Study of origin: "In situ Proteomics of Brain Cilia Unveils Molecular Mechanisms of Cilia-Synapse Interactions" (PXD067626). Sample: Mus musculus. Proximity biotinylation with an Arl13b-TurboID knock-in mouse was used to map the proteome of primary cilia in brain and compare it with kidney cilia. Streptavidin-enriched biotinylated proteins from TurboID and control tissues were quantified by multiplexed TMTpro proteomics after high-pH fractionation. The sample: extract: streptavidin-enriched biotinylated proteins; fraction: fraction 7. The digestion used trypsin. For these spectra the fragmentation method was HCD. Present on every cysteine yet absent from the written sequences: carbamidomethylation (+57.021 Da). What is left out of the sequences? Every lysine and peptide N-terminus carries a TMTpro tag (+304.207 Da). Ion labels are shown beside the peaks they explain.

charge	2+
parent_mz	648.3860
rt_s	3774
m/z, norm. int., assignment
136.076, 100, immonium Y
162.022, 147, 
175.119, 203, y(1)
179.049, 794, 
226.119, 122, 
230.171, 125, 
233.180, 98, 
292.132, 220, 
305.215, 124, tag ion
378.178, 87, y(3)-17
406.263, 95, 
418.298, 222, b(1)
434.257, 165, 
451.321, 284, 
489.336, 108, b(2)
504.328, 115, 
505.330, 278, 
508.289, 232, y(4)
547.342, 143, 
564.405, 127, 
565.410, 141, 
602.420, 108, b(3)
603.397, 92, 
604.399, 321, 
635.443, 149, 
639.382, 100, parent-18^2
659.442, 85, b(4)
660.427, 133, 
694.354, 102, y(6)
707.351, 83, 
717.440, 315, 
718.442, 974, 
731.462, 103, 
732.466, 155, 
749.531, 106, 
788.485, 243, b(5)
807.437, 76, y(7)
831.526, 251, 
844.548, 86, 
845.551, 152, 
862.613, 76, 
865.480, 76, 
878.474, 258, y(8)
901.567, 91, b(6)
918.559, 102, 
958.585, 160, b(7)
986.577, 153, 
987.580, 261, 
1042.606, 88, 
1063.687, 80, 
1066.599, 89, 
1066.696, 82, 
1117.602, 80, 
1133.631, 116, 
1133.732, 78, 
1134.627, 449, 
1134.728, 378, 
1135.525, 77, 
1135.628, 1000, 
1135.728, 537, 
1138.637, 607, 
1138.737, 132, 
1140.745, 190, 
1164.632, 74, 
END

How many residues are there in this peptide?
The peptide has 9 residues.

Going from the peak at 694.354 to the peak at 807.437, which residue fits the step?
The separation is 113.083, consistent with leucine or isoleucine (L/I) at residue mass 113.084.

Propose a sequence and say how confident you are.
#1 LALGELGYR (prob. 0.99)